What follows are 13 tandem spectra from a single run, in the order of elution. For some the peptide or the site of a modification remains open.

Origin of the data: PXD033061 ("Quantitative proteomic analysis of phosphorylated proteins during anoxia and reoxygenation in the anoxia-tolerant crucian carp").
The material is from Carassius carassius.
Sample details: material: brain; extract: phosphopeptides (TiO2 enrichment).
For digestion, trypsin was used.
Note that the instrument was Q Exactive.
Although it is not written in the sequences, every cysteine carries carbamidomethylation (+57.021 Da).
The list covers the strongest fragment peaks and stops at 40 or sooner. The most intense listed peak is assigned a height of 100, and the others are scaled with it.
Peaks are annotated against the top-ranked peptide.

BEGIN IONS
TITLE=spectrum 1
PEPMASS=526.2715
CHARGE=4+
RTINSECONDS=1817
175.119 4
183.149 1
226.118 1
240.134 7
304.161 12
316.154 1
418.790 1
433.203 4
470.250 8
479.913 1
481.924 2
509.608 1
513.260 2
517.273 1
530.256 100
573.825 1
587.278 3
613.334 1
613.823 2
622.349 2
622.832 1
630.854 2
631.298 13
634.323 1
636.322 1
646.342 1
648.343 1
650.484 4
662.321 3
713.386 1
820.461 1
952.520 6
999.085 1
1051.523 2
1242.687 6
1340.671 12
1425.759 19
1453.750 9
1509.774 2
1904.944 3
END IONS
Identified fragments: y1 175.119, y2 304.161, y3 433.203, y4 530.256, y5 631.298, y5++ 316.154, b10++ 622.832, b2-H2O 240.134, b10-H3PO4++ 573.825, b10-H2O++ 613.823, b11-H2O 1340.671, b11-H3PO4++ 630.854, b12-H2O 1453.750
Best hit: EKS[+79.9663]PIRKPIDNLTPEER
Estimated confidence: highly likely
Modifications: phosphorylation on S3
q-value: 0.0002
Neutral mass: 2101.057 Da

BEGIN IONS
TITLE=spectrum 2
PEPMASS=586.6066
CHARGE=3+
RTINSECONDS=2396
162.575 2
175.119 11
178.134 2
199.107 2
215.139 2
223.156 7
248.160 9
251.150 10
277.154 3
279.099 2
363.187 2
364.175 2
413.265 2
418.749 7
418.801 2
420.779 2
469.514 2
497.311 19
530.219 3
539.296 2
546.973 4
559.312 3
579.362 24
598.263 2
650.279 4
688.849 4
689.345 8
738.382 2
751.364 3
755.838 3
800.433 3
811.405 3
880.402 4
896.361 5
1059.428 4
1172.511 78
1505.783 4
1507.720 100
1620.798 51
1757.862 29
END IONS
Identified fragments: y2 248.160, y3 363.187, y6 751.364, y7 880.402, b2 279.099, b12++ 755.838
Best hit: YDGKWEVEEMKDTK
Estimated confidence: highly likely
Modifications: none
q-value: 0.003
Neutral mass: 1756.798 Da

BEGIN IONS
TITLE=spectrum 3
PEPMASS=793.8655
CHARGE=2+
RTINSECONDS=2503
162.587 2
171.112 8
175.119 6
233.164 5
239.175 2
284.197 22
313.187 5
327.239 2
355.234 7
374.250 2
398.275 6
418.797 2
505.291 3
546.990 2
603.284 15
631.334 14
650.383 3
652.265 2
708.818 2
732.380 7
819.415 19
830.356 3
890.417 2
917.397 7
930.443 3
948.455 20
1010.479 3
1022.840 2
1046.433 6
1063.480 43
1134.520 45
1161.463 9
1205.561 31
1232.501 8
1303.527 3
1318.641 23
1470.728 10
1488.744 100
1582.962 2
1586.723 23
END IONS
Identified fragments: y1 175.119, y3 374.250, y4 505.291, y7 830.356, y8 917.397, y9 1046.433, y10 1161.463, y11 1232.501, y12 1303.527, y12++ 652.265, y13++ 708.818, b2 171.112, b3 284.197, b4 355.234, y6-H3PO4 631.334, y7-H3PO4 732.380, y8-H3PO4 819.415, y9-H3PO4 948.455, y10-H3PO4 1063.480, y11-H3PO4 1134.520, y12-H3PO4 1205.561, y12-H3PO4++ 603.284, y13-H3PO4 1318.641, a4 327.239, parent 1586.723
Best hit: GILAADESTGS[+79.9663]MAKR
Estimated confidence: highly likely
Modifications: phosphorylation on S11
Neutral mass: 1585.716 Da

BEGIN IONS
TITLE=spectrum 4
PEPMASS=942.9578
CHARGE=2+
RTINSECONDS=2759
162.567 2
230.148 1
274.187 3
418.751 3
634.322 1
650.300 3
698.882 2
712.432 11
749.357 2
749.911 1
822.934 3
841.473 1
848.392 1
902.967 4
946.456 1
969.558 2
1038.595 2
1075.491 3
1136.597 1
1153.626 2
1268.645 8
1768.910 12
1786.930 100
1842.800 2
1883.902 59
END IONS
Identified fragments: y2 274.187, y6 712.432, y7 841.473, y8 969.558, b6 634.322, b7 749.357, y9-H3PO4 1038.595, y10-H3PO4 1153.626, y11-H3PO4 1268.645, y12-H3PO4++ 698.882, y14-H3PO4++ 822.934, b9-H3PO4 946.456, b10-H3PO4 1075.491
Best hit: AAFTKDDS[+79.9663]KEPIVEVR
Estimated confidence: almost certain
Modifications: phosphorylation on S8
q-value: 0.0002
Neutral mass: 1883.901 Da

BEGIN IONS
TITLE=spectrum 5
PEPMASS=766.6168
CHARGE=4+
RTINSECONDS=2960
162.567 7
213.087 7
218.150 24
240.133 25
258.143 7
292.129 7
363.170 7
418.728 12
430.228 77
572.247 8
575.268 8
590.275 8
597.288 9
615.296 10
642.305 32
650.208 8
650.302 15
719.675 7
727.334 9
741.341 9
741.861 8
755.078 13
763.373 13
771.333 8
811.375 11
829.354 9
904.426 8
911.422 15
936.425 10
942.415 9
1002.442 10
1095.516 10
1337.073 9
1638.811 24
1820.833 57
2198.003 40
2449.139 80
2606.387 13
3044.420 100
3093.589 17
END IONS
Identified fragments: y2 218.150, y4 430.228, y6 642.305, y10 1095.516, y15+++ 590.275, y21 2449.139, b2 258.143, b5 615.296, b8 942.415, y14-H2O++ 811.375, b2-H2O 240.133, b5-H2O 597.288, internal PEDWDK 771.333
Best hit: EKIEDPDDKKPEDWDKPENIPDPDAK
Estimated confidence: highly likely
Modifications: none
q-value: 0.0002
Neutral mass: 3062.438 Da

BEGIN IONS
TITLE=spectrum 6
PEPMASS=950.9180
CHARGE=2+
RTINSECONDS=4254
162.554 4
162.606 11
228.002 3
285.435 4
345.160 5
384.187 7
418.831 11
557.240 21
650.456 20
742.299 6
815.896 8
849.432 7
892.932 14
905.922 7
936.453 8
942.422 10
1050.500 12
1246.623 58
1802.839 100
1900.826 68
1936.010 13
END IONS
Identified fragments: y8 849.432, y9 936.453, y10 1050.500, y12 1246.623, b5-H3PO4 557.240, parent-NH3++ 942.422, parent 1900.826
Best hit: [+42.0106]-MKGDT[+79.9663]PVNSTMSVGQAR
Estimated confidence: highly likely
Modifications: acetylation on the N-terminus and phosphorylation on T5
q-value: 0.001
Neutral mass: 1899.821 Da

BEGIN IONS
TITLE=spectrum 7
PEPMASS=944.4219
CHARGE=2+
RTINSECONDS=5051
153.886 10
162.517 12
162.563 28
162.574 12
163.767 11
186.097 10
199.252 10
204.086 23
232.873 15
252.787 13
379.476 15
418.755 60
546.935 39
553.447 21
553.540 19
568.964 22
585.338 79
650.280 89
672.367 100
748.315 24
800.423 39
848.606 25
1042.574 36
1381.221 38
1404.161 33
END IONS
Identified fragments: y5 585.338, y6 672.367, y7 800.423, b7-H3PO4 748.315
Best hit: VYSES[+79.9663]AEELQSPEALR
Estimated confidence: more likely than not
Other candidates: VYS[+79.9663]ESAEELQSPEALR (less likely)
Too few site-determining ions to place the modification firmly.
Neutral mass: 1886.829 Da

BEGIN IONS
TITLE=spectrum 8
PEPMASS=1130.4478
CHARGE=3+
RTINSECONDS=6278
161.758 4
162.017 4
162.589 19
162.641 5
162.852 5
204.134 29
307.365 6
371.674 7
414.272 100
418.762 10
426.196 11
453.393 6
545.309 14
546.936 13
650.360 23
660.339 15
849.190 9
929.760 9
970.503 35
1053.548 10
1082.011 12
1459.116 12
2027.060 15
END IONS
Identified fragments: y2 204.134, y4 414.272, y5 545.309, y6 660.339, y9 970.503, y10-H3PO4 1053.548, internal PNVD 426.196
Best hit: ATVPTNYEDEEDEEEDEDQT[+79.9663]PNVDMPLGK
Estimated confidence: about even
Neutral mass: 3388.322 Da

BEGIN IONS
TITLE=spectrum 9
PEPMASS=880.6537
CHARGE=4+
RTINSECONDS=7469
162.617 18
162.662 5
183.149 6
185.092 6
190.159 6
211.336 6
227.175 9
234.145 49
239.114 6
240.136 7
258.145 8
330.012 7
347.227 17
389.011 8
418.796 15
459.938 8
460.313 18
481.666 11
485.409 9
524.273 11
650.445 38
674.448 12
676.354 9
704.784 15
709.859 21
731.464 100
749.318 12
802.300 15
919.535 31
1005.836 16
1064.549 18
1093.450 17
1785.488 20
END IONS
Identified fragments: y2 234.145, y3 347.227, y4 460.313, y6 674.448, y7 731.464, y9 919.535, b2 258.145, b2-H2O 240.136, b7-H3PO4 802.300, b8-H3PO4++ 481.666, internal LL 227.175, internal TH 239.114
Best hit: KEAES[+79.9663]CDCLQGFQLTHSLGGGTGSGMGTLLISK
Estimated confidence: more likely than not
Other candidates: KEAESCDCLQGFQLTHS[+79.9663]LGGGTGSGMGTLLISK (less likely); KEAESCDCLQGFQLTHSLGGGTGS[+79.9663]GMGTLLISK (less likely); KEAESCDCLQGFQLTHSLGGGT[+79.9663]GSGMGTLLISK (less likely)
Too few site-determining ions to place the modification firmly.
Neutral mass: 3518.586 Da

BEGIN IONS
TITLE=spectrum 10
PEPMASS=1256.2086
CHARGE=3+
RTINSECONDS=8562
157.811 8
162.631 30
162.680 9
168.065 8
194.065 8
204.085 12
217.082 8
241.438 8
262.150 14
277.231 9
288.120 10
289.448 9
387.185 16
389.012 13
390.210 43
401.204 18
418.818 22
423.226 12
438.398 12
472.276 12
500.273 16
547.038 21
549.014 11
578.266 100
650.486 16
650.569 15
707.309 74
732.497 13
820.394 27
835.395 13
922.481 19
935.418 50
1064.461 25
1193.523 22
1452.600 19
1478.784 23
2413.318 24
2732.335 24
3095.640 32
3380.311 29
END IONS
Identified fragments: y2 262.150, y3 390.210, y5 578.266, y6 707.309, y7 820.394, y8 935.418, y9 1064.461, y10 1193.523, b4 387.185, b5 500.273, b9 922.481, a5 472.276, internal TD 217.082, internal TDA 288.120, internal TDAL 401.204
Best hit: VTDALPEPVPIGATAAS[+79.9663]EEEEEEEEEDIEGMQSR
Estimated confidence: about even
Other candidates: VTDALPEPVPIGAT[+79.9663]AASEEEEEEEEEDIEGMQSR (less likely)
Too few site-determining ions to place the modification firmly.
Neutral mass: 3765.604 Da

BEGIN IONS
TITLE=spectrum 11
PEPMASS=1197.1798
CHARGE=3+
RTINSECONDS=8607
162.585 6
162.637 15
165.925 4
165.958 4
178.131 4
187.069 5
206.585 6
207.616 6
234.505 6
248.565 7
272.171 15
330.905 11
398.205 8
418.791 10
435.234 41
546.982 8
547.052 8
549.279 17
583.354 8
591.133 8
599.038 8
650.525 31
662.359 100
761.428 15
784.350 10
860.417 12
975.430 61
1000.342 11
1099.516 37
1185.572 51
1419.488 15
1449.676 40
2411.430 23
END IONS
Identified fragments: y2 272.171, y3 435.234, y4 549.279, y5 662.359, y6 761.428, y12 1449.676, b4 398.205, b8 860.417, b9 975.430, b11 1185.572, internal GE 187.069
Best hit: KGPDLGEYDPLTQADS[+79.9663]EDETEDDDLVLNYPR
Estimated confidence: more likely than not
Other candidates: KGPDLGEYDPLT[+79.9663]QADSEDETEDDDLVLNYPR (less likely)
Too few site-determining ions to place the modification firmly.
Neutral mass: 3588.518 Da

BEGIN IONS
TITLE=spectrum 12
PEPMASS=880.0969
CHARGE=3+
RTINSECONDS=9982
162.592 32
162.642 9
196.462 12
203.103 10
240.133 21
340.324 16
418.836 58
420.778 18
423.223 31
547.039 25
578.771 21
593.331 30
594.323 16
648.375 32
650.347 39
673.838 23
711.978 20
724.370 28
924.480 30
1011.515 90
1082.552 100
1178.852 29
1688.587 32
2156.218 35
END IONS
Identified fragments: y3 423.223, y5 593.331, y6 724.370, y8 924.480, y9 1011.515, y10 1082.552, b6 648.375, b3-H2O 240.133
Best hit: GSIYKVPS[+79.9663]TETEALASSLMGLFEK
Estimated confidence: about even
Other candidates: GSIYKVPSTET[+79.9663]EALASSLMGLFEK (less likely); GSIYKVPST[+79.9663]ETEALASSLMGLFEK (less likely)
Too few site-determining ions to place the modification firmly.
Neutral mass: 2637.269 Da

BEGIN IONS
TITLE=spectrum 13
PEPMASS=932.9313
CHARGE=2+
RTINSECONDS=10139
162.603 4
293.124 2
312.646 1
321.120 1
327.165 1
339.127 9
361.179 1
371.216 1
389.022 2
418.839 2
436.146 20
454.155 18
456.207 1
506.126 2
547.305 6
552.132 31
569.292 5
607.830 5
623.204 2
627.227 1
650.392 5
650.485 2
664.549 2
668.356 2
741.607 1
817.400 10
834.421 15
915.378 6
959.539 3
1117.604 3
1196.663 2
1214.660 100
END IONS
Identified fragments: y5 547.305, y9 959.539, y11 1117.604, y12 1214.660, y12++ 607.830, b5 552.132, b4-H3PO4 339.127, b5-H3PO4 454.155, internal PSAA 327.165, internal PSAAE 456.207, internal PSAAEL 569.292
Best hit: [-17.0265]-QSS[+79.9663]ADVPSAAELVSAIEK
Estimated confidence: about even
Other candidates: [-17.0265]-QS[+79.9663]SADVPSAAELVSAIEK (about even)
Too few site-determining ions to place the modification firmly.
Neutral mass: 1863.848 Da